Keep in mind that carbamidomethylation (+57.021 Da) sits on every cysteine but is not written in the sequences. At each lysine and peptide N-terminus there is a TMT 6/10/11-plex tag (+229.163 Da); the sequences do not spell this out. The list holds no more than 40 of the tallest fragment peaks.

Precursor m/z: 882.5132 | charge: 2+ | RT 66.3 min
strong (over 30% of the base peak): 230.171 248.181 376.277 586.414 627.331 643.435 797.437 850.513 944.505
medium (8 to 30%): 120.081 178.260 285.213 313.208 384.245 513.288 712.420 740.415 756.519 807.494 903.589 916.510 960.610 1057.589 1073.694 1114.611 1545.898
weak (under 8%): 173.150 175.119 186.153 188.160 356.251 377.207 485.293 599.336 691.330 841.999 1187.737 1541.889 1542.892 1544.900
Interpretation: M[Oxidation]AENLGFLGPLK
Estimated confidence: very high
Modifications: oxidation on M1
Elemental formula: C75[13C]8H136N16[15N]2O21S
Monoisotopic mass: 1763.0057 Da
Bond coverage: 9 of 11
Interpreted peaks: {"120.081": "imm F", "230.171": "whole tag", "376.277": "y1", "377.207": "b1", "384.245": "b2-CH4SO", "513.288": "b3-CH4SO", "586.414": "y3", "627.331": "b4-CH4SO", "643.435": "y4", "691.330": "b4", "740.415": "b5-CH4SO", "756.519": "y5", "797.437": "b6-CH4SO", "850.513": "precursor-CH4SO^2+", "903.589": "y6", "944.505": "b7-CH4SO", "960.610": "y7", "1057.589": "b8-CH4SO", "1073.694": "y8", "1114.611": "b9-CH4SO", "1187.737": "y9"}

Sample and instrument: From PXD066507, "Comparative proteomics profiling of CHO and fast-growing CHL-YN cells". Origin (species): Cricetulus griseus. Sample conditions: tmt channels: CHO-K1-IgG cells, CHL-YN-IgG cells, lung tissue (triplicates); fraction: 24. enzyme=trypsin. The spectra come from Orbitrap Fusion Lumos, and fragmentation was by HCD.